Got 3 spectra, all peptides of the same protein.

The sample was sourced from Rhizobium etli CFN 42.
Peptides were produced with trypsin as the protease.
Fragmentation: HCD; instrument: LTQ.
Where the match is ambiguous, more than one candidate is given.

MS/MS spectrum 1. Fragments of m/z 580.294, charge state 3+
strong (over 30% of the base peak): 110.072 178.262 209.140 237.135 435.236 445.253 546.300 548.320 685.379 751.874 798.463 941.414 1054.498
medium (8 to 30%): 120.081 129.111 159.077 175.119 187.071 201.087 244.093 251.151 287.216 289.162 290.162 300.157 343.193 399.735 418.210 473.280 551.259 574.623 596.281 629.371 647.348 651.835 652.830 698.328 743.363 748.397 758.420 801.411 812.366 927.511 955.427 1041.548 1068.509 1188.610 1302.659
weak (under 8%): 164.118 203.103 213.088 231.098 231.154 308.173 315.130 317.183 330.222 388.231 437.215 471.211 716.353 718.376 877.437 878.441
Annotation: 175.12 (y1), 435.24 (y3), 548.32 (y4), 685.38 (y5), 343.19 (y5^2), 798.46 (y6), 399.74 (y6^2), 927.51 (y7), 1041.55 (y8), 1188.61 (y9), 1302.66 (y10), 651.84 (y10^2), 716.35 (y11^2), 751.87 (y12^2), 801.41 (y13^2), 237.14 (b2), 308.17 (b3), 437.22 (b4), 551.26 (b5), 698.33 (b6), 812.37 (b7), 941.41 (b8), 471.21 (b8^2), 1054.50 (b9), 596.28 (b10^2), 652.83 (b11^2), 418.21 (y3-17), 743.36 (y12-17^2), 290.16 (b3-18), 209.14 (a2), 574.62 (prec-17^3), 201.09 (internal AE), 244.09 (internal EN), 251.15 (internal IH), 300.16 (internal VAE), 315.13 (internal AEN), 110.07 (H immonium), 120.08 (F immonium)
Candidates:
  HVAENFNEIHLPYR [99%]

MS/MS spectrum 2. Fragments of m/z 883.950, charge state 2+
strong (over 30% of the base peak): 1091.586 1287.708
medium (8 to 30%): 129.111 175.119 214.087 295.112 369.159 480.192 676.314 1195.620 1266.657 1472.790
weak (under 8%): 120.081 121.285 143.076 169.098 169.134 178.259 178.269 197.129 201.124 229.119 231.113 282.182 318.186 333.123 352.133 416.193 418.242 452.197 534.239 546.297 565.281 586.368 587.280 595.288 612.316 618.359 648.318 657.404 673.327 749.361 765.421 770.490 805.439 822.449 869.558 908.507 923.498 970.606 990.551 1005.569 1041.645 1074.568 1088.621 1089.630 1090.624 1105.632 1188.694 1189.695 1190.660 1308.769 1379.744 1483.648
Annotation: 175.12 (y1), 418.24 (y4), 618.36 (y6), 765.42 (y7), 822.45 (y8), 923.50 (y9), 1091.59 (y11), 546.30 (y11^2), 1190.66 (y12), 1287.71 (y13), 1472.79 (y15), 295.11 (b2), 352.13 (b3), 480.19 (b4), 676.31 (b6), 1074.57 (y11-17), 231.11 (b2-64), 416.19 (b4-64), 612.32 (b6-64), 452.20 (a4), 648.32 (a6), 169.10 (internal PA), 169.13 (internal PV-28), 197.13 (internal PV), 201.12 (internal SI), 333.12 (internal M[Oxidation]GQ), 120.08 (F immonium)
Candidates:
  FM[Oxidation]GQPVPATGFSIGVSR [99%]

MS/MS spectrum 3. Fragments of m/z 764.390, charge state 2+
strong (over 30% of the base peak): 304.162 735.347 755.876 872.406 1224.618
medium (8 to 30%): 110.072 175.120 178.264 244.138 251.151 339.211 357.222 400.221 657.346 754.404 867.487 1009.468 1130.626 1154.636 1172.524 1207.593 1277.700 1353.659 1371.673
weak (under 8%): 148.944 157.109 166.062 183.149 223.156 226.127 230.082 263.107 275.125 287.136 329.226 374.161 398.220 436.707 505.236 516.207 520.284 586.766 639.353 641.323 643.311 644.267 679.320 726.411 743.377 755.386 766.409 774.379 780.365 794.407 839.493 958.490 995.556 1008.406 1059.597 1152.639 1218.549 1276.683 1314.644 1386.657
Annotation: 175.12 (y1), 304.16 (y2), 774.38 (y7), 958.49 (y9), 1314.64 (y12), 1371.67 (y13), 374.16 (b3), 641.32 (b6), 754.40 (b7), 867.49 (b8), 995.56 (b9), 1224.62 (b12), 1353.66 (b13), 157.11 (y1-18), 287.14 (y2-17), 516.21 (y5-17), 644.27 (y6-17), 520.28 (y10-18^2), 1207.59 (b12-17), 726.41 (a7), 839.49 (a8), 755.39 (prec-18^2), 755.88 (prec-17^2)
Candidates:
  RGC[Carbamidomethyl]PVAIIQGGDER [99%]

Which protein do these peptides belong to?
Histidine--tRNA ligase (hisS, Q2KC04).

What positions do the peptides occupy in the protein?
HVAENFNEIHLPYR (143-156), FMGQPVPATGFSIGVSR (391-407), RGCPVAIIQGGDER (476-489).

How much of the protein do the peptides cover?
Residues covered: 45; residues in the protein: 552; coverage: 8%.